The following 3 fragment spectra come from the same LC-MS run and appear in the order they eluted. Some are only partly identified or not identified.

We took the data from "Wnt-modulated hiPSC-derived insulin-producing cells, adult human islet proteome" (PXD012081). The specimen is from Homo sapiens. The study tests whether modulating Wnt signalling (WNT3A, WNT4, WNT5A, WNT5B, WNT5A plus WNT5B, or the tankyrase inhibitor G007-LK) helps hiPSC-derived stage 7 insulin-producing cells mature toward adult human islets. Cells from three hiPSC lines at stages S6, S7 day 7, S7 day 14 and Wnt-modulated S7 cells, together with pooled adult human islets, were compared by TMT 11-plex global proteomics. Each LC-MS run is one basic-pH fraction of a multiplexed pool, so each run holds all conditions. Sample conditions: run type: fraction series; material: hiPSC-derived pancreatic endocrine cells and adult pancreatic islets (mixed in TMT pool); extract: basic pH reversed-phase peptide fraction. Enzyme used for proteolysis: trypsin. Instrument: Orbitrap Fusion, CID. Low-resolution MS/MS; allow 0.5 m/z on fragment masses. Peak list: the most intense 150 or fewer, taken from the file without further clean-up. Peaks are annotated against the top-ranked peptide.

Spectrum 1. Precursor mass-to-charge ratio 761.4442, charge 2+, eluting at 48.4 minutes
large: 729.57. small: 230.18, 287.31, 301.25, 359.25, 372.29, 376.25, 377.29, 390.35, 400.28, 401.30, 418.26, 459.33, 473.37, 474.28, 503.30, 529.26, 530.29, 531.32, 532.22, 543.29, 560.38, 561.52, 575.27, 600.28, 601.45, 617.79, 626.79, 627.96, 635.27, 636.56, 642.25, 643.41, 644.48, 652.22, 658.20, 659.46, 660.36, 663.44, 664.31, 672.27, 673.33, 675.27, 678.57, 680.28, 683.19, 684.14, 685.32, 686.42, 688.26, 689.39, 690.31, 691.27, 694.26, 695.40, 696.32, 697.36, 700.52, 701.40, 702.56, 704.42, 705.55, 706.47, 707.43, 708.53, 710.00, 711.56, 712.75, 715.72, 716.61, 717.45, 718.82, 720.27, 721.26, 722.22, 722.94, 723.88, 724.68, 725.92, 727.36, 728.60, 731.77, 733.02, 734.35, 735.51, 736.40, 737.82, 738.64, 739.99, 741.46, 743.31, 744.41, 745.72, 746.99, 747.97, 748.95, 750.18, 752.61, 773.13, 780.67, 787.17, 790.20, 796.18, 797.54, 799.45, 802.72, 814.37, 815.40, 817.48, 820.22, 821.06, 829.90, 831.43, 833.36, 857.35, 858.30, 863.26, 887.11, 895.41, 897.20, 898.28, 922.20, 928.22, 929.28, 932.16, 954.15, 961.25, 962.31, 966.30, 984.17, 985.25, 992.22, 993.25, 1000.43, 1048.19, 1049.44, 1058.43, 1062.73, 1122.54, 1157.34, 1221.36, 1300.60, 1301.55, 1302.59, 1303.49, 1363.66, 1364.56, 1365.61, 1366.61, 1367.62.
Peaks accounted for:
y1 +K[TMT6plex]: 376.25
y2 +P: 473.37
y4 +M[Oxidation]S: 707.43
y1 iso1: 377.29
Potential peptides:
* [TMT6plex]-AVEATLM[Oxidation]SPK[TMT6plex] at M+1 (confidence 0.90)
Backbone bonds with an ion: 3 of 9
From protein: Teneurin-3 (TENM3, Q9P273)
Location: 1278-1287
Neutral mass: 1520.874 Da (M+1 peak)

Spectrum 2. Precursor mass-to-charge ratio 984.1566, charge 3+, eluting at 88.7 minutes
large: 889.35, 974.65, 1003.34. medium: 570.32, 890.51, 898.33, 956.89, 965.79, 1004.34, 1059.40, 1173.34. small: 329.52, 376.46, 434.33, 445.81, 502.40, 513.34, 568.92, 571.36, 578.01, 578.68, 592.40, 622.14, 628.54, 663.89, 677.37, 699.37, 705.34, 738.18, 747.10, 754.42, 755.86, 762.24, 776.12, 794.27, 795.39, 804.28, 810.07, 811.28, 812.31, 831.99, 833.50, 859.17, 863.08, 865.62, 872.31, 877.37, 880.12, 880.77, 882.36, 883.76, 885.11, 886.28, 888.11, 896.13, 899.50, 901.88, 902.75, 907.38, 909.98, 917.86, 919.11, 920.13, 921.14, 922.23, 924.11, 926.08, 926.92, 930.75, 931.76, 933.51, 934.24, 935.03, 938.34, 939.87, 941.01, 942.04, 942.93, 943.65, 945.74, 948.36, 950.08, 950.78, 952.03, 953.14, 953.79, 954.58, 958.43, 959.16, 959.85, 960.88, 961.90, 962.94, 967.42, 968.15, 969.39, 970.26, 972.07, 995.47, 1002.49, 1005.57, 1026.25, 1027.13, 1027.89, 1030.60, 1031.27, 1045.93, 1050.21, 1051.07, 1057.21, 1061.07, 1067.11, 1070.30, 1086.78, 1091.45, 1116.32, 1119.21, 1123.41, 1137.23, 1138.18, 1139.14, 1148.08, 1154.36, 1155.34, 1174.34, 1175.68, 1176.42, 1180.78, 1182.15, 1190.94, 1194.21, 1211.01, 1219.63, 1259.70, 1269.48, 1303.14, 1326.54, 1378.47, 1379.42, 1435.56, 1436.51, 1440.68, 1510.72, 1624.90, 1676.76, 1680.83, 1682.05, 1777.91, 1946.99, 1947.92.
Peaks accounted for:
y5: 513.34
y6 +G: 570.32
y8 +P[Oxidation]A: 754.42
y9 +G: 811.28
y10 +S: 898.33
y11 +A: 969.39
y12 +G: 1026.25
y13 +Q: 1154.36
y17 2+: 755.86
y20 2+ +PP[Oxidation]G: 889.35
y21 2+ +G: 917.86
y22 2+ +P[Oxidation]: 974.65
y24 2+ +GL: 1059.40
y25 2+ +Q: 1123.41
b5: 705.34
b6 +Q: 833.50
b8 +GL: 1003.34
b10 +P[Oxidation]G: 1173.34
b18 2+: 962.94
b24 2+: 1190.94
b25 2+ +G: 1219.63
y9-NH3: 794.27
b24-H2O 2+: 1182.15
y22-NH3 2+ or y22-H2O 2+: 965.79
y6 iso1: 571.36
y9 iso1: 812.31
y10 iso1: 899.50
y11 iso1: 970.26
b8 iso1: 1004.34
y13 iso1: 1155.34
b10 iso1: 1174.34
Potential peptides:
* [TMT6plex]-GFTGLQGLP[Oxidation]GPP[Oxidation]GPSGDQGASGP[Oxidation]AGPSGPR (confidence 0.70)
* other (confidence 0.30)
Neutral mass: 2949.448 Da

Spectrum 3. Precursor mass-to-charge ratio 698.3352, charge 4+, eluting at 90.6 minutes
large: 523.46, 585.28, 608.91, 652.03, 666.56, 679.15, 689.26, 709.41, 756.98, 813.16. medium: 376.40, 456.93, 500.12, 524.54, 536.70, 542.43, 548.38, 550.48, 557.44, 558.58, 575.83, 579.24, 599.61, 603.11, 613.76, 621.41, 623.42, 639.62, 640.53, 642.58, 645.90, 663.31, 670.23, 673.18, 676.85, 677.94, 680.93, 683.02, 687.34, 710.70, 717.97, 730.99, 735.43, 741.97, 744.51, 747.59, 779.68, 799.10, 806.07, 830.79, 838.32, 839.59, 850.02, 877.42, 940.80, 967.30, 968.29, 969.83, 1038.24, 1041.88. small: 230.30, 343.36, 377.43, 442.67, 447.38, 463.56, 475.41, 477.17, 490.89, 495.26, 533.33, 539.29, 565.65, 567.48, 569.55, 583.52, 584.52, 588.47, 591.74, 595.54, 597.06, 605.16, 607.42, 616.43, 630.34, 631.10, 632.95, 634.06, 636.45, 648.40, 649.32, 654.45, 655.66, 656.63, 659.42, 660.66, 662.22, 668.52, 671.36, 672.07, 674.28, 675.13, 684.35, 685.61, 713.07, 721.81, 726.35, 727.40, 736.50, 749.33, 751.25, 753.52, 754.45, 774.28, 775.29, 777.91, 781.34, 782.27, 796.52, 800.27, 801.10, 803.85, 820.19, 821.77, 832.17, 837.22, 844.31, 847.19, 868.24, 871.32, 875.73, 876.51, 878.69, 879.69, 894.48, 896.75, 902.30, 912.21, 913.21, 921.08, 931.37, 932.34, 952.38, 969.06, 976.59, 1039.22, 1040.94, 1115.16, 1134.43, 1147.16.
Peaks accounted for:
y1 +K[TMT6plex]: 376.40
y2 +F: 523.46
y3 +W: 709.41
y4 +E: 838.32
y5 +E: 967.30
y9 2+: 717.97
y11 2+ +QN[Deamidated]: 839.59
y13 2+ +SD: 940.80
b4: 687.34
b5 +S: 774.28
b8 2+ +HSD: 557.44
b9 2+ +Q: 621.41
b10 2+ +N[Deamidated]: 679.15
b11 2+ +M: 744.51
b12 2+ +H: 813.16
b13 3+ +Q: 585.28
b14 3+ +A: 608.91
b17 3+ +EEW: 756.98
b18 3+ +F: 806.07
y1 iso1: 377.43
y2 iso1: 524.54
Potential peptides:
* [TMT6plex]-SQLESHSDQN[Deamidated]MHQAEEWFK[TMT6plex] (confidence 0.95)
Backbone bonds with an ion: 14 of 18
From protein: Neurofilament medium polypeptide (NEFM, P07197)
Location: 275-293
Neutral mass: 2789.312 Da